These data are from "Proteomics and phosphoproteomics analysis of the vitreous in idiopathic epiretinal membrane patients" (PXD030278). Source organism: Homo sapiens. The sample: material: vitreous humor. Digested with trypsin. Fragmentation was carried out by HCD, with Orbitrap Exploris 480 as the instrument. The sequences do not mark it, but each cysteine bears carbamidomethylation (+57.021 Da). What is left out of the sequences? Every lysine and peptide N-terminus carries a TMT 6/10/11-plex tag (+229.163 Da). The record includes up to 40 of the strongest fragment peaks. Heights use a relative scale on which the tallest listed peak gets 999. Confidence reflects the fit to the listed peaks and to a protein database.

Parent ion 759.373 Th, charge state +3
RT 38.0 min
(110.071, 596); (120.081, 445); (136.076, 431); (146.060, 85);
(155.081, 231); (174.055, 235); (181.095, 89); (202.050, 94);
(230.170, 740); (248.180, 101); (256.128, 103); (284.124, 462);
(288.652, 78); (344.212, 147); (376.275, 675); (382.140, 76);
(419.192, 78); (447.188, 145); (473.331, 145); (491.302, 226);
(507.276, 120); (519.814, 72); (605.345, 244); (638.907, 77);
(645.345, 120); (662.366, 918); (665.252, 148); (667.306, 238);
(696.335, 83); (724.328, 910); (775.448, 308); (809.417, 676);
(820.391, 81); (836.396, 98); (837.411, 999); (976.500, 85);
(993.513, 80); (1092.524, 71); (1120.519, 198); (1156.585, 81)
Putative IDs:
#1 NYCGLPGEYW[Dioxidation]LGNDK (very likely, 90%)
Chemical formula: C96[13C]8H152N22[15N]2O31S
Share of listed intensity explained: 78%
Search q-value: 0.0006
Species: Homo sapiens
Neutral mass: 2275.097 Da
Identified fragments: b5 at 837.411 | y4 at 662.366 | b4 at 724.328 | tag ion at 230.170 | a5 at 809.417 | y1 at 376.275 | int. PGE at 284.124 | imm. Y at 136.076 | y5 at 775.448 | y3 at 605.345 | b3 at 667.306 | int. PG at 155.081 | y2 at 491.302 | b8 at 1120.519 | int. PGEYW[Dioxidation] at 665.252 | b1 at 344.212 | int. PGEY at 447.188 | b2 at 507.276 | y4-NH3 at 645.345 | y6-NH3 at 976.500 | a4 at 696.335 | b5-NH3 at 820.391 | y7 at 1156.585 | y6 at 993.513 | int. YW[Dioxidation] at 382.140